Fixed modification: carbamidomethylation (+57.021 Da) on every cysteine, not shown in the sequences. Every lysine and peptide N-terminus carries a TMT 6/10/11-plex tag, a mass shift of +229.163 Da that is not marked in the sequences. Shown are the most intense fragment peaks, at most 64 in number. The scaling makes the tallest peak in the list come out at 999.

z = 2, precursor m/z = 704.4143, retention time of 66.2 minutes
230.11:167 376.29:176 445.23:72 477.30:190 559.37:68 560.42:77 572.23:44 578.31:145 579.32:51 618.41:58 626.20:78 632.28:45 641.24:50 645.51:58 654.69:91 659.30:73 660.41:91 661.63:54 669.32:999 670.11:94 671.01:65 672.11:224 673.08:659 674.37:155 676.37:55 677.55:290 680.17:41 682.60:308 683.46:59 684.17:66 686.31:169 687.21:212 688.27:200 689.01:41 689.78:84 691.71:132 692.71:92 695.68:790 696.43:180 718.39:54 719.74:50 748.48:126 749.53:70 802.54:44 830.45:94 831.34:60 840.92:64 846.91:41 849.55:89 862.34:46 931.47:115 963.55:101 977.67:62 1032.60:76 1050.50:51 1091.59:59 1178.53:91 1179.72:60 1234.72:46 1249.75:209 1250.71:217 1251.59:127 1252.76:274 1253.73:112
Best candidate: SQNTGLTTK (99%)
Monoisotopic mass: 1406.8135 Da
Share of listed intensity explained: 30%
Bond coverage: 7 of 8
Source protein: Sentrin-specific protease 6 (SENP6, Q9GZR1)
Residues whose order the peaks leave open: G5-L6
Labelled peaks:
y1: 376.29
b2: 445.23
y2: 477.30
b3: 559.37
y3-H2O: 560.42
y3: 578.31
y3 M+1: 579.32
a4: 632.28
b4: 660.41
y4-NH3: 674.37
prec-H2O 2+: 695.68
y5: 748.48
y5 M+1: 749.53
a6: 802.54
b6: 830.45
b6 M+1: 831.34
y6: 849.55
b7: 931.47
y7: 963.55
b8: 1032.60
y8: 1091.59

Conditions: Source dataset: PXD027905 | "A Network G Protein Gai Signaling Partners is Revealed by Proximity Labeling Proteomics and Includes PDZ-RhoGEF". Origin (species): Homo sapiens. Digestion was done with trypsin. MS2 spectra: CID, acquired on Orbitrap Fusion. Expect fragment mass errors of up to 0.5 m/z.